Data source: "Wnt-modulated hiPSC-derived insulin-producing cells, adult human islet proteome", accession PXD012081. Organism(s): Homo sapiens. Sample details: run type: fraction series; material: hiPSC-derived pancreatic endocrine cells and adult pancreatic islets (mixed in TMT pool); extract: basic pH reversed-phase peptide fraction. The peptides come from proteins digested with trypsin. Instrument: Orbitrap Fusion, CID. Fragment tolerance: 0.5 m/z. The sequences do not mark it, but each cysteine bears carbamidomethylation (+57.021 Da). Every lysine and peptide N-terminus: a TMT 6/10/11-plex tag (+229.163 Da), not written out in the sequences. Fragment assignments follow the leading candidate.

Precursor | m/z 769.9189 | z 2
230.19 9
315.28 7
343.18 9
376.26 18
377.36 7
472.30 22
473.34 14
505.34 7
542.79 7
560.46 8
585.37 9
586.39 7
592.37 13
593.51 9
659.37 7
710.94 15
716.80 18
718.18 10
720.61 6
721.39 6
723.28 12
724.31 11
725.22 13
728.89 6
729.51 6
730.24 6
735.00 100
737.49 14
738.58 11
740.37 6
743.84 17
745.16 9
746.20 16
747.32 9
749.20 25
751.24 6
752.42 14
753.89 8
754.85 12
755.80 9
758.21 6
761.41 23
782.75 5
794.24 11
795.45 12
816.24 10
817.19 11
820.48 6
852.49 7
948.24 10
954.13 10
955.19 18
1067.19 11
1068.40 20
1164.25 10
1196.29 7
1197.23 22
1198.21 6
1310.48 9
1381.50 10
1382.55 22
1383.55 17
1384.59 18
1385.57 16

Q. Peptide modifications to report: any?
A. Modifications to report: none.

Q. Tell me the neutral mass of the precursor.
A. Computed: 1537.823 Da. Method: (m/z − 1.00728) × 2.

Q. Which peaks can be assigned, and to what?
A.
- 376.26: y1 +K
- 505.34: y2 +E
- 592.37: y3 +S
- 723.28: y4 +M
- 343.18: b1 +I
- 472.30: b2 +E
- 585.37: b3 +L
- 315.28: a1
- 377.36: y1 isotope

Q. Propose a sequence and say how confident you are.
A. IELCAMSEK
Conf.: confident

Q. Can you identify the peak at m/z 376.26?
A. m/z 376.26 is identified as y1, representing the last residue (K), charge 1+.

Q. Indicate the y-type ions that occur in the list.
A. y1, y2, y3 and y4.

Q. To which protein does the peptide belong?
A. SWI/SNF-related matrix-associated actin-dependent regulator of chromatin subfamily A containing DEAD/H box 1 (SMARCAD1, Q9H4L7), residues 738 to 746.